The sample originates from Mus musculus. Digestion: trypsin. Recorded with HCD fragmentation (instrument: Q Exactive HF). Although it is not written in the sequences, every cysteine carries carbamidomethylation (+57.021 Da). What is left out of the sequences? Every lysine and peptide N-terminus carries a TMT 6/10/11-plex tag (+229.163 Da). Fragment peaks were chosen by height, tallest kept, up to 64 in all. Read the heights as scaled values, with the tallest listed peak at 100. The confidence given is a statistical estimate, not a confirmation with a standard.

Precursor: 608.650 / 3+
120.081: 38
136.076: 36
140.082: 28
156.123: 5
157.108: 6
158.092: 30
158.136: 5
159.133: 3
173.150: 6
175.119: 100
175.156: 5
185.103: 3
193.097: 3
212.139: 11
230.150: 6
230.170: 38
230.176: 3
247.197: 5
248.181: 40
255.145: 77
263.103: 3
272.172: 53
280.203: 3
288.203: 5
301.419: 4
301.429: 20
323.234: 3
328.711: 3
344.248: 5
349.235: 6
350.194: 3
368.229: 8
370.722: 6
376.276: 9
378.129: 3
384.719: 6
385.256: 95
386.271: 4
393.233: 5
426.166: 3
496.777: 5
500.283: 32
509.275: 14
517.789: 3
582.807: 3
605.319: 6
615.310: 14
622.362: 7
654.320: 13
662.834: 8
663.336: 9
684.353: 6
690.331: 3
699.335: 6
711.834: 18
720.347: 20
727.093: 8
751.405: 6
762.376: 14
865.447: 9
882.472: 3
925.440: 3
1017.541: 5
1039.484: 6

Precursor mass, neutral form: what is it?
Neutral mass: 1822.928 Da; formula: (m/z − 1.00728) × 3.

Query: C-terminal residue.
That is arginine (R).

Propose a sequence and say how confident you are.
RRNENYFDDIPR (0.99)

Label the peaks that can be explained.
175.119: y1; 272.172: y2; 385.256: y3; 500.283: y4; 615.310: y5; 762.376: y6; 925.440: y7; 1039.484: y8; 386.271: b1; 328.711: b3^2; 393.233: b4^2; 605.319: b7^2; 662.834: b8^2; 720.347: b9^2; 157.108: y1-18; 158.092: y1-17; 255.145: y2-17; 368.229: y3-17; 384.719: b4-17^2; 882.472: b5-17; 654.320: b8-17^2; 711.834: b9-17^2; 263.103: int(FD); 378.129: int(FDD); 426.166: int(YFD); 120.081: imm(F); 136.076: imm(Y); 230.170: intact tag; 663.336: b8^2 13C

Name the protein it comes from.
Ankyrin repeat and sterile alpha motif domain-containing protein 1B (Anks1b, Q8BIZ1), residues 1001 to 1012.

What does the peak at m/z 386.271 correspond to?
Peak at m/z 386.271, assigned b1: the first residue (R), charge 1+.